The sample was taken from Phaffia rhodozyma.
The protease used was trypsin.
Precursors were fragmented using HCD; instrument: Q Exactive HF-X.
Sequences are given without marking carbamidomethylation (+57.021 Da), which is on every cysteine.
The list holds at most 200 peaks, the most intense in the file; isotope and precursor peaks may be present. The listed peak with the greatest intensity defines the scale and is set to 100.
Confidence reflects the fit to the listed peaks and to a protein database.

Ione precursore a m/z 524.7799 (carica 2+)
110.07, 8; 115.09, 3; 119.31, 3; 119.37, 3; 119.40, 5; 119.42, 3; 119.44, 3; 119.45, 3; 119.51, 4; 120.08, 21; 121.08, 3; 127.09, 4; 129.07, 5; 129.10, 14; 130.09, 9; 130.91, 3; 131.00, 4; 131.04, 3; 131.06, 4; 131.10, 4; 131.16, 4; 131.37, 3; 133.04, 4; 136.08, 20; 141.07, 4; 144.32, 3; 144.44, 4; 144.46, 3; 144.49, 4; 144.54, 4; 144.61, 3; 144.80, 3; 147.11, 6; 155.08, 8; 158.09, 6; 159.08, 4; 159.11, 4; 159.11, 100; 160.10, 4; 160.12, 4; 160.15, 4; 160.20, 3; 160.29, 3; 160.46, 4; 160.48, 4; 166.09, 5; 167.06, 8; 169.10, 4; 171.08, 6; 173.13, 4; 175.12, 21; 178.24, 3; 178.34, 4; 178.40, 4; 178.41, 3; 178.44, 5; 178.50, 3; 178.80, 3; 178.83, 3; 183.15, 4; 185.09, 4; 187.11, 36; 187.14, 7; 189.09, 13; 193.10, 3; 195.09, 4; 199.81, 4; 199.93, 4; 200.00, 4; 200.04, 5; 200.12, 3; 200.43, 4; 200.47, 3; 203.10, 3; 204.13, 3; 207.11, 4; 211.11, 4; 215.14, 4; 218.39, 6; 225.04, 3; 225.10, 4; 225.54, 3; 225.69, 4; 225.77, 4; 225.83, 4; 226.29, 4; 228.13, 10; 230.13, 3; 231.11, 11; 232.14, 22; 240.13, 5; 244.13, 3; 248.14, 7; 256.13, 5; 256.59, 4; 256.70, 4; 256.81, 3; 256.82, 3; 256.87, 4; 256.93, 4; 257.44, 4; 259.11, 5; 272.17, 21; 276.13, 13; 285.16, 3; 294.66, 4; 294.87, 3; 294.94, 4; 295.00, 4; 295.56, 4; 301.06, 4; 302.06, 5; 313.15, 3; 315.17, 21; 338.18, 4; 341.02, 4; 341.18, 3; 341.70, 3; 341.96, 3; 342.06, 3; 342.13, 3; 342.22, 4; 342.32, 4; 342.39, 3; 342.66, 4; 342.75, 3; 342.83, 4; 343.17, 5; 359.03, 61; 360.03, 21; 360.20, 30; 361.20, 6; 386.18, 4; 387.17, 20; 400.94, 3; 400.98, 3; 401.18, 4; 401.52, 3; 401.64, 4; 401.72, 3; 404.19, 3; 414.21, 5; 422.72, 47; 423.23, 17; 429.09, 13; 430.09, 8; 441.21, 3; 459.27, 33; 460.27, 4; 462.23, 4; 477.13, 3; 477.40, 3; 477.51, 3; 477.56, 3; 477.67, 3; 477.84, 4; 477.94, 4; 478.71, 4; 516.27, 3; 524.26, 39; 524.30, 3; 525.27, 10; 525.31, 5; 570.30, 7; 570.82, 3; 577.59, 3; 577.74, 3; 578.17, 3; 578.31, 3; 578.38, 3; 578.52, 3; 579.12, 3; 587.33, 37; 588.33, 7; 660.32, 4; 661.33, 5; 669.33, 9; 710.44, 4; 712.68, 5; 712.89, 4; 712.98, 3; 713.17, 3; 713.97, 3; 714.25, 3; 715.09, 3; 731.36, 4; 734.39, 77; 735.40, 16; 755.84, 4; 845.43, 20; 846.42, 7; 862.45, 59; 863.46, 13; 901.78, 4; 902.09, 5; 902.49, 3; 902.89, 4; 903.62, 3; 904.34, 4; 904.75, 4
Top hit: SVQFQVQGR (very strong)
Mods: none | Formula: C45H73N15O14 | Intensity explained: 39% | Bond coverage: 7 of 8 | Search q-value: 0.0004 | Source protein: Chromatin remodeling complex WSTF-ISWI, large subunit (Contains heterochromatin localization, PHD and BROMO domains) (A0A0F7SE84) | Residues whose order the peaks leave open: S1-V2
Fragment annotation: 159.11 [a2], 734.39 [y6], 862.45 [y7], 587.33 [y5], 187.11 [b2], 459.27 [y4], 360.20 [y3], 232.14 [y2], 120.08 [immonium F], 315.17 [b3], 175.12 [y1], 845.43 [y7-NH3], 735.40 [y6+i], 863.46 [y7+i], 276.13 [QF internal], 228.13 [VQ internal], 588.33 [y5+i], 570.30 [y5-NH3], 248.14 [QF-CO internal], 158.09 [y1-NH3], 361.20 [y3+i], 343.17 [y3-NH3], 462.23 [b4], 160.12 [a2+i], 460.27 [y4+i], 169.10 [b2-H2O], 404.19 [QFQ internal], 516.27 [prec-NH3²⁺], 121.08 [immonium F+i]